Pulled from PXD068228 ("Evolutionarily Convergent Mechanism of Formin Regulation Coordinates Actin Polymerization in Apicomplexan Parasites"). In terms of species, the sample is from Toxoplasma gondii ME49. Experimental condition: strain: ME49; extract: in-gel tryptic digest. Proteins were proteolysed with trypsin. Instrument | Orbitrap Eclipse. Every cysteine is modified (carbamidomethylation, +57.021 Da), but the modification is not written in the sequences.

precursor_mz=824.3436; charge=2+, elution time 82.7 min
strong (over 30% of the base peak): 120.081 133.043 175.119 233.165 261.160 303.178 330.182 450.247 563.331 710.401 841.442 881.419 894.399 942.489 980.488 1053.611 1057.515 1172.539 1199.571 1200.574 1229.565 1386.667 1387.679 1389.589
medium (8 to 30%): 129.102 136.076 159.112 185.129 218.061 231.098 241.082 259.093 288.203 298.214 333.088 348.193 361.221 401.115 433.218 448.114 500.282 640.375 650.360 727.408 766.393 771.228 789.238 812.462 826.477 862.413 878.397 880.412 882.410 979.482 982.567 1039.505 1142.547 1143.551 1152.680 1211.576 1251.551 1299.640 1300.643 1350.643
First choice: EECGDDTMFIFGAR
Probability: 0.99
Mods: only the fixed ones
Formula: C69H102N18O25S2
Monoisotopic mass: 1646.6705 Da
Error: +1.3 ppm
Explained intensity: 53%
Bond coverage: 11 of 13
From protein: Alpha-1,4 glucan phosphorylase (TGME49_310670, S8EYF4)
Protein's organism: Toxoplasma gondii
Observed mass: 1646.673 Da
Explained peaks:
1229.57,y11
710.40,y6
450.25,y4
1057.52,y9
233.17,int FI-CO
841.44,y7
942.49,y8
563.33,y5
120.08,Imm-F
1172.54,y10
303.18,y3
1389.59,y12
175.12,y1
133.04,Imm-C(cam)
261.16,int FI
333.09,int CGD
789.24,b7-H2O
401.12,b3-H2O
231.10,a2
241.08,b2-H2O
259.09,b2
1039.51,y9-H2O
218.06,int CG
433.22,y4-NH3
448.11,int CGDD
Likely interfering peptide: VGPNQVAGLGAAIPDLR/2 at m/z 824.46, with y2 288.20, y4 500.28, y8 812.46, y10 982.57, y11 1053.61, y12 1152.68